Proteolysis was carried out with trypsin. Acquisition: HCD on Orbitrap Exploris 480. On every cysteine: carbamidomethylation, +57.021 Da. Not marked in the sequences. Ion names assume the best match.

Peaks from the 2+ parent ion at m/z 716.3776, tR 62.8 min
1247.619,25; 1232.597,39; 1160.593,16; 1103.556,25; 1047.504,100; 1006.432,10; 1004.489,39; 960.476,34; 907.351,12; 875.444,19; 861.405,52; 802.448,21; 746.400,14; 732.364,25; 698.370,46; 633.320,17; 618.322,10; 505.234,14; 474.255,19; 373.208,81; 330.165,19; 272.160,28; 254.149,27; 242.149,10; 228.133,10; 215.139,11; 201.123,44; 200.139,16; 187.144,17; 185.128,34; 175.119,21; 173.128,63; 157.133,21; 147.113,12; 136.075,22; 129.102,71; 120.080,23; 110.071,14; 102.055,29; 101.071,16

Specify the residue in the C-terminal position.
Arginine, written R.

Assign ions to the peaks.
* 102.055 = imm E
* 157.133 = a2
* 175.119 = y1
* 185.128 = b2
* 254.149 = b3-H2O
* 272.160 = b3
* 330.165 = internal-IES
* 505.234 = y4
* 618.322 = y5
* 732.364 = y6
* 861.405 = y7
* 960.476 = y8
* 1047.504 = y9
* 1160.593 = y10
* 1247.619 = y11

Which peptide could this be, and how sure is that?
LASISVENIESNR (confidence 0.99)

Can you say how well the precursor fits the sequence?
By calculation the m/z is 716.3755, which means an error of +2.9 ppm.

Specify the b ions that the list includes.
b2 and b3.